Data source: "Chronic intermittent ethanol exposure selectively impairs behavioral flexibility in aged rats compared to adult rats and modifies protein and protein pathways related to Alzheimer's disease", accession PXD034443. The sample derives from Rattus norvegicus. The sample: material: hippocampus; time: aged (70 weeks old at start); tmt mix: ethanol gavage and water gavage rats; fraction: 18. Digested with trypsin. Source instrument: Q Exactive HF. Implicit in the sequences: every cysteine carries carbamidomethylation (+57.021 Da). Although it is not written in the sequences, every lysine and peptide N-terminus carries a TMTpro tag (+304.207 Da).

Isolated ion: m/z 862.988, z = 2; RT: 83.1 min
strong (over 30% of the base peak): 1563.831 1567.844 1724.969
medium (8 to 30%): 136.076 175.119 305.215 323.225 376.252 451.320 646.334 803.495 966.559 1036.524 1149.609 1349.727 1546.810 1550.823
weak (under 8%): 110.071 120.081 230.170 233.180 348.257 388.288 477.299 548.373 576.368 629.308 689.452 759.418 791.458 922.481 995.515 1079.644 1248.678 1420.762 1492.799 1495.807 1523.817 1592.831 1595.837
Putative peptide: ATVLNYLPTCIR (confidence 0.99)
Modifications: only the fixed ones | Molecular formula: C71[13C]7H130N18[15N]2O21S | Share of listed intensity explained: 49% | Backbone bonds with an ion: 8 of 11 | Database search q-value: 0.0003 | Neutral mass: 1723.961 Da | Residues the ladder does not order: P8-I11
Peak assignments:
1724.969,prec+
1349.727,y11+
646.334,y5+
1149.609,y9+
966.559,b6+
305.215,tag ion
175.119,y1+
803.495,b5+
376.252,b1+
136.076,immonium Y
1036.524,y8+
348.257,a1+
1079.644,b7+
576.368,b3+
477.299,b2+
629.308,y5-NH3+
1248.678,y10+
689.452,b4+
548.373,a3+
922.481,y7+
759.418,y6+